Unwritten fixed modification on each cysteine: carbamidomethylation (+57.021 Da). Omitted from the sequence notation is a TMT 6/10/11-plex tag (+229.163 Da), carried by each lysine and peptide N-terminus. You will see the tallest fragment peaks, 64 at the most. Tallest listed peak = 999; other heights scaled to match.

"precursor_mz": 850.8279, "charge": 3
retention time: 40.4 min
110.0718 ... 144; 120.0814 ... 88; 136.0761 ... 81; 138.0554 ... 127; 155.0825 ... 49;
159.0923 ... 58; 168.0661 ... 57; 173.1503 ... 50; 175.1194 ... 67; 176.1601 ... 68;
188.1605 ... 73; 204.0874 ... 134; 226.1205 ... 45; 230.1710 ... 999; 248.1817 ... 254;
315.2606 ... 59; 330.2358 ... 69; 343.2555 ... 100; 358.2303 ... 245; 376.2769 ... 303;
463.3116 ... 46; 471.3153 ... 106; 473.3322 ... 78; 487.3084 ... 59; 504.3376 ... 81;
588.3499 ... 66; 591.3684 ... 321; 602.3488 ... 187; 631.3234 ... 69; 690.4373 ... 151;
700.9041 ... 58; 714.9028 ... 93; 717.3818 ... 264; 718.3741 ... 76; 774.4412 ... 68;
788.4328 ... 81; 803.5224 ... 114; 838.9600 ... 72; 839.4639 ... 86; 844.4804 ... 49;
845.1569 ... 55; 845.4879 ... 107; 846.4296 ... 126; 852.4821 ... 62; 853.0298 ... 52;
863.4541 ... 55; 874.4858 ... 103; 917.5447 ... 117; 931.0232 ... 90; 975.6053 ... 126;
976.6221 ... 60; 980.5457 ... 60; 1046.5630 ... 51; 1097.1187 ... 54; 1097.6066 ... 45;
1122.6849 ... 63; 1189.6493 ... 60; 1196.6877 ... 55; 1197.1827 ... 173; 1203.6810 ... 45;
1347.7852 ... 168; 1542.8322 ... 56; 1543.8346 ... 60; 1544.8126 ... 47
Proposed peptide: QLMDEKPQFTALVSQK (near certain)
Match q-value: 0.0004
Order taken from the database: P7-Q8
Peak labels: [(376.28, "y1"), (504.34, "y2"), (591.37, "y3"), (690.44, "y4"), (803.52, "y5"), (975.61, "y7"), (1122.68, "y8"), (1347.79, "y10"), (853.03, "y11²⁺"), (917.54, "y12²⁺"), (1097.12, "y15²⁺"), (358.23, "b1"), (471.32, "b2"), (602.35, "b3"), (717.38, "b4"), (846.43, "b5"), (1203.68, "b6"), (714.90, "b8²⁺"), (788.43, "b9²⁺"), (838.96, "b10²⁺"), (874.49, "b11²⁺"), (931.02, "b12²⁺"), (980.55, "b13²⁺"), (487.31, "y2-NH3"), (330.24, "a1"), (845.16, "prec-NH3³⁺"), (226.12, "internal-PQ"), (120.08, "imm. F"), (230.17, "cleaved tag"), (839.46, "b10²⁺ M+1"), (845.49, "prec-NH3³⁺ M+1")]

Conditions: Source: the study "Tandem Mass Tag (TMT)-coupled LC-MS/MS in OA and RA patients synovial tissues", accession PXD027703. This one is from Homo sapiens. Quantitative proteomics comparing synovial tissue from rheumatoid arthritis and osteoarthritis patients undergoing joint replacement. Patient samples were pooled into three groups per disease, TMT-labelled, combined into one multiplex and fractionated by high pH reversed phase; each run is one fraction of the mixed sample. Recorded for this sample: run type: fraction series; material: synovial tissue; mixed groups: rheumatoid arthritis pools and osteoarthritis pools; extract: high pH reversed-phase peptide fraction. Digest: trypsin. The instrument was Q Exactive, and the fragmentation method was HCD.